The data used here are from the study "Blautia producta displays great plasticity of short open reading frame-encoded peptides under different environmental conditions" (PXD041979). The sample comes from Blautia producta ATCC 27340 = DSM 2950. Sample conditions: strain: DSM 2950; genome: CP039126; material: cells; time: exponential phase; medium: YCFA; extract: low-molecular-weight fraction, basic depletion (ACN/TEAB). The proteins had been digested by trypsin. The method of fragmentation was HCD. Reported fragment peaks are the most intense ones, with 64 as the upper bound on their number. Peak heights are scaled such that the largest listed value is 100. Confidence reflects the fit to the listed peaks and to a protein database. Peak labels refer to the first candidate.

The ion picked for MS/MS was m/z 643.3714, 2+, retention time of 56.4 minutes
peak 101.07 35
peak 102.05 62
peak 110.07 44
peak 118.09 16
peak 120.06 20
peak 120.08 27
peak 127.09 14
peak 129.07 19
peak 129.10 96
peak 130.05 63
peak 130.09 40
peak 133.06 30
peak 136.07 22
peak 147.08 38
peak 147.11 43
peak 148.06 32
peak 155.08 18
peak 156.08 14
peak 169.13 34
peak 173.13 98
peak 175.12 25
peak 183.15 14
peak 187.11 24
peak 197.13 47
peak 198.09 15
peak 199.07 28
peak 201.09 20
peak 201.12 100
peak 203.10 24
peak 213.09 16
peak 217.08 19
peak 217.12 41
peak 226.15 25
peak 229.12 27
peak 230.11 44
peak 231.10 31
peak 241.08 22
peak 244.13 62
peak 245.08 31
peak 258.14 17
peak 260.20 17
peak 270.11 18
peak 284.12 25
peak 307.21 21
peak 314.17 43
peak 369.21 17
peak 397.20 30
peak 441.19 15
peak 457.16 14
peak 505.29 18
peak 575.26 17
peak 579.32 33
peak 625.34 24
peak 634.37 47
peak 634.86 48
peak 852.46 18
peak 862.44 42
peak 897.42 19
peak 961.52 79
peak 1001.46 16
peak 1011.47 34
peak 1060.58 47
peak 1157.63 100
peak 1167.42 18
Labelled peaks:
1157.63: y11
129.10: y1-H2O
961.52: y9
102.05: Imm-E
634.86: parent-NH3(2+)
1060.58: y10
634.37: parent-H2O(2+)
147.11: y1
314.17: int(VVD)
862.44: y8
130.09: y1-NH3
579.32: y11(2+)
226.15: b2
307.21: b3-H2O
852.46: b8
505.29: y5
260.20: y2
What it could be:
1) KPVVDEIASSIK: almost certain, 99%
PTMs: none; Chemical formula: C57H100N14O19; Share of listed intensity explained: 36%; Organism: Blautia producta; Precursor neutral mass: 1284.728 Da; Order taken from the database: D5-I7